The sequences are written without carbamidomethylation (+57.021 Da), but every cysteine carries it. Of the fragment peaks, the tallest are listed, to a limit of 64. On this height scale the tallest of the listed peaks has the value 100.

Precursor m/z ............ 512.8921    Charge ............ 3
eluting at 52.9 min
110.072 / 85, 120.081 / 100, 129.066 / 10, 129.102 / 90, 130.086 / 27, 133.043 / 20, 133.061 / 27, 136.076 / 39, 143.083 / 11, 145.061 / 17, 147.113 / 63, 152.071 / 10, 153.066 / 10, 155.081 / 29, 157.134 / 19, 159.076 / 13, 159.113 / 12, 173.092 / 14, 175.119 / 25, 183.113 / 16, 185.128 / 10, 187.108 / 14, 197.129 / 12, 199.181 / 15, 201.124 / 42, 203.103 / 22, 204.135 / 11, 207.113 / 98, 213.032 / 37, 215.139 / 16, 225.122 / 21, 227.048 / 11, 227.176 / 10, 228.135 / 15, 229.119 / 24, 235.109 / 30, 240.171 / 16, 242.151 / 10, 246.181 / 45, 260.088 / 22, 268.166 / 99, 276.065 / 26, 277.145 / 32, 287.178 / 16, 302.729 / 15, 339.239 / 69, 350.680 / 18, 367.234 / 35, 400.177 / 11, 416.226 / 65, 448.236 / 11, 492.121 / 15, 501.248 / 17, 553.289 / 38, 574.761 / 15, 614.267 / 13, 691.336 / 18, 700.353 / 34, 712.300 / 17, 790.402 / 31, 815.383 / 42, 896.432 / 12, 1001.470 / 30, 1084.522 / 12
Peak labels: 203.103 -> y2+, 416.226 -> y4+, 553.289 -> y5+, 277.145 -> y5++, 700.353 -> y6+, 350.680 -> y6++, 815.383 -> y7+, 1001.470 -> y9+, 501.248 -> y9++, 574.761 -> y10++, 712.300 -> y12++, 229.119 -> b2+, 896.432 -> y8-H2O+, 1084.522 -> y10-CH4SO+, 201.124 -> a2+, 110.072 -> Imm-H, 120.081 -> Imm-F, 133.043 -> Imm-C(cam)
Rank 1: IDCM(+15.99)SVDFHGRPS
Estimated confidence: 99%
PTMs: oxidation on M4; Monoisotopic mass: 1535.6497 Da; Matched intensity: 35%; Bond coverage: 9 of 12; Source protein: Amiloride-sensitive sodium channel (del-6, Q8MPW0); Taxon: Caenorhabditis elegans; Neutral mass: 1535.654 Da; Specificity: one end was not made by the enzyme

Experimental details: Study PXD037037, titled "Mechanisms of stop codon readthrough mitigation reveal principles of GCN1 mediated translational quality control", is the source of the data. Species in the dataset: Caenorhabditis elegans and Homo sapiens. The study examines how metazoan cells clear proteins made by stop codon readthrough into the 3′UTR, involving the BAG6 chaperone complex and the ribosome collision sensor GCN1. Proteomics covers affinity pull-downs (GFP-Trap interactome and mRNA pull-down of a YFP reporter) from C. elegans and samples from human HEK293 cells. The proteins were cleaved with trypsin. Acquired on Q Exactive HF with HCD.